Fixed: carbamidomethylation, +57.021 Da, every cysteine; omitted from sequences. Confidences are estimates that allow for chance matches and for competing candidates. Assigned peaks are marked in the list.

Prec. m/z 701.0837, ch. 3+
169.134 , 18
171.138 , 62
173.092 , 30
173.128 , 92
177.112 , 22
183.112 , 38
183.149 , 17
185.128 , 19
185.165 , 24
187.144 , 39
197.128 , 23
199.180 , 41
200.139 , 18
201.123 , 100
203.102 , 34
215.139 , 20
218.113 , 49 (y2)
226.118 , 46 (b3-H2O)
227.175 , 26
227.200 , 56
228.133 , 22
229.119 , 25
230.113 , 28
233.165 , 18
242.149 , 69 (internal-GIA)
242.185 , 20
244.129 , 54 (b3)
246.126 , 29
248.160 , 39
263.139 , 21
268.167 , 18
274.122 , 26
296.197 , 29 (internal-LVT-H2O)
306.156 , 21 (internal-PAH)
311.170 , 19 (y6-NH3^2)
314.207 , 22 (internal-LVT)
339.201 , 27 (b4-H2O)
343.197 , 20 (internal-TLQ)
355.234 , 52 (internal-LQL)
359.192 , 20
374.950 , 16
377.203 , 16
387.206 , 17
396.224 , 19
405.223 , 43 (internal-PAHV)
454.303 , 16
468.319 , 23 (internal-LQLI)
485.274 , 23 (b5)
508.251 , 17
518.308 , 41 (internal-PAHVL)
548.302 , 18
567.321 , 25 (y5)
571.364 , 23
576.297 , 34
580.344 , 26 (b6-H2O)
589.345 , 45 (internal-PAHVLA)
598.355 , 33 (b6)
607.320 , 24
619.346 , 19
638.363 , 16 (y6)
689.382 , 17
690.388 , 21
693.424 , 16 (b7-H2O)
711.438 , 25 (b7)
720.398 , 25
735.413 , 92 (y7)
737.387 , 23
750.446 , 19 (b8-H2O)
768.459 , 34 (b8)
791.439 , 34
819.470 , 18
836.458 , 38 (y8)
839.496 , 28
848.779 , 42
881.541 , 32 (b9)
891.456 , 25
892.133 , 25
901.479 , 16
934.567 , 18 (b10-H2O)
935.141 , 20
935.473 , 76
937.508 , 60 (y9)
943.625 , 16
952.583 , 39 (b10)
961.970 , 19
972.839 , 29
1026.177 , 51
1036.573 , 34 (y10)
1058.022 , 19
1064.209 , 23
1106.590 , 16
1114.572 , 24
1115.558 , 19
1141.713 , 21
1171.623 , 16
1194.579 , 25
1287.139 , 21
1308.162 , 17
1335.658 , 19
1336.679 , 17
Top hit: AATLQLIGIALVTTPAHVLAQ (very high)
Calculated mass: 2100.2307 Da
Precursor error: -0.7 ppm
Matched intensity: 37%
Bond coverage: 14 of 20
Observed mass: 2100.229 Da
Cleavage: one end was not made by the enzyme

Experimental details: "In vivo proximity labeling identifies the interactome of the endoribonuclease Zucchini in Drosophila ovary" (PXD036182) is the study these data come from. Organism(s): Drosophila melanogaster. Enzyme used for proteolysis: trypsin. For these measurements the instrument was Orbitrap Eclipse and fragmentation was done by HCD.